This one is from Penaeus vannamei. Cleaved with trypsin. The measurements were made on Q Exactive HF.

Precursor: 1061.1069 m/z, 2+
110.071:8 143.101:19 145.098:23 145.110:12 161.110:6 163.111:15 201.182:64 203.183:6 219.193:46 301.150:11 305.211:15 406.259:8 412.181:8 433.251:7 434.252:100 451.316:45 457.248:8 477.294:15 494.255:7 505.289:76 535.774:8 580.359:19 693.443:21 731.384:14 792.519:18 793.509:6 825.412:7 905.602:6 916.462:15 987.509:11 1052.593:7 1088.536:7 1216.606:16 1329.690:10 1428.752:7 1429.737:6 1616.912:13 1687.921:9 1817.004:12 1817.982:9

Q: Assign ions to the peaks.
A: y1 +K[+304.2054] at 451.316, y2 +E at 580.359, y3 +L at 693.443, y4 +V at 792.519, y5 +I at 905.602, y12 at 1616.912, b1 +[+304.2054]-E at 434.252, b2 +A at 505.289, b4 +PE at 731.384, b6 +GQ at 916.462, b7 +A at 987.509, b8 +T at 1088.536, b9 +Q at 1216.606, b10 +I at 1329.690, b11 +V at 1428.752, a1 at 406.259, a2 at 477.294, parent-NH3 2+ at 1052.593, internal-QAT at 301.150, internal-PEGQ at 412.181, tag ion at 305.211

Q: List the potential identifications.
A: [+304.2054]-EAPEGQATQIVLEK[+304.2054], 0.99

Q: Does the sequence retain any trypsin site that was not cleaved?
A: The peptide contains none.

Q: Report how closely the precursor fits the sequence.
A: By calculation the m/z is 1061.1042, which means an error of +2.5 ppm.

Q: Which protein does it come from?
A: Glutamate gated chloride channel (C7M84_021173, A0A3R7LRM3), residues 21 to 34; number of other genes with the same peptide: 1.